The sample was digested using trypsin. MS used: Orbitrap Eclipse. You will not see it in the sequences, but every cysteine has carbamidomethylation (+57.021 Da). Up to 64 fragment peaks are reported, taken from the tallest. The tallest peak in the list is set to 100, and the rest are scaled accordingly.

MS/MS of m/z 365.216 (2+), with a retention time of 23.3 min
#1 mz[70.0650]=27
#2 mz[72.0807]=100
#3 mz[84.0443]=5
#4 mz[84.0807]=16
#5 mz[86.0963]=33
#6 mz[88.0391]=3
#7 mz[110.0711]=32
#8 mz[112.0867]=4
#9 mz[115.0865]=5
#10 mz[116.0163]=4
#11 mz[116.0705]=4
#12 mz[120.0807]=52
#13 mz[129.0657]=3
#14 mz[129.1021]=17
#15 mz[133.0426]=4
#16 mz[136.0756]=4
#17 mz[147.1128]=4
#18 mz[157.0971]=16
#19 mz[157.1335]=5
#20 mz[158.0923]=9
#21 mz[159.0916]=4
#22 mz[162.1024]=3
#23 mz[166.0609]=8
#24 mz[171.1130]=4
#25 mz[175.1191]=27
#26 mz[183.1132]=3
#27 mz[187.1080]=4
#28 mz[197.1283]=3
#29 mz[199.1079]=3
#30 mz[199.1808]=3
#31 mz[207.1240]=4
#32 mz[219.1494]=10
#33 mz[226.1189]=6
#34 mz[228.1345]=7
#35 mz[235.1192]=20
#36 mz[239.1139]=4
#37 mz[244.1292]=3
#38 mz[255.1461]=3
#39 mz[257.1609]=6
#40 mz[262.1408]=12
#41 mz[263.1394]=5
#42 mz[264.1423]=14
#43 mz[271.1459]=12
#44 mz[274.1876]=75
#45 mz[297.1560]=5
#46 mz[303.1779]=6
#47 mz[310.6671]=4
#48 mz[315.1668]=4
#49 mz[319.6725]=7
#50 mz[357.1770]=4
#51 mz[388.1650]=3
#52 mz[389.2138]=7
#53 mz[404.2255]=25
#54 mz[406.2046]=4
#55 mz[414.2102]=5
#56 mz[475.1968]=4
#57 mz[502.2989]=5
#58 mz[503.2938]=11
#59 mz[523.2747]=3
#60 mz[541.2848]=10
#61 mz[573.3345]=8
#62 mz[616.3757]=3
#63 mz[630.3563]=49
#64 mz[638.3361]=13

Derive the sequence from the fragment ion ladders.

The precursor ion (m/z 365.216, charge 2+) has a neutral mass of 728.417 Da.

The y series is read from the C-terminus and starts from water plus a proton (19.018):
y1 175.1191: +156.1013 = R
y2 274.1876: +99.0685 = V
y3 389.2138: +115.0262 = D
y4 502.2989: +113.0851 = L/I
y5 573.3345: +71.0356 = A
y6 630.3563: +57.0218 = G
Gap between the last y ion and the whole peptide (MH+): 99.07 = V

For the b series, read from the N-terminus and start from a proton (1.007):
b? 157.0971: +156.0898 = tentatively R, or G + V, order unknown
b? 228.1345: +71.0374 = A

Peptide matched to the spectrum: VGALDVR, computed mass 728.418 Da. The masses do not tell L from I, so that choice is not read from the ladders.

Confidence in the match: firm
Assignments: {"y1": 175.1191, "y2": 274.1876, "y3": 389.2138, "y4": 502.2989, "y5": 573.3345, "y6": 630.3563, "b2": 157.0971, "b3": 228.1345, "y1-NH3": 158.0923, "y2-NH3": 257.1609, "a2": 129.1021, "int. GA": 129.0657, "int. GALD": 357.1770, "imm(V)": 72.0807, "imm(L/I)": 86.0963, "imm(D)": 88.0391, "imm(R-NH3)": 112.0867}
Likely interfering peptide: DKACVFVPHTAGR, 4+, precursor 365.19. Ions: b2 244.1292, y3 303.1779, b3 315.1668, y4 404.2255, b4 475.1968, y5 541.2848, y6 638.3361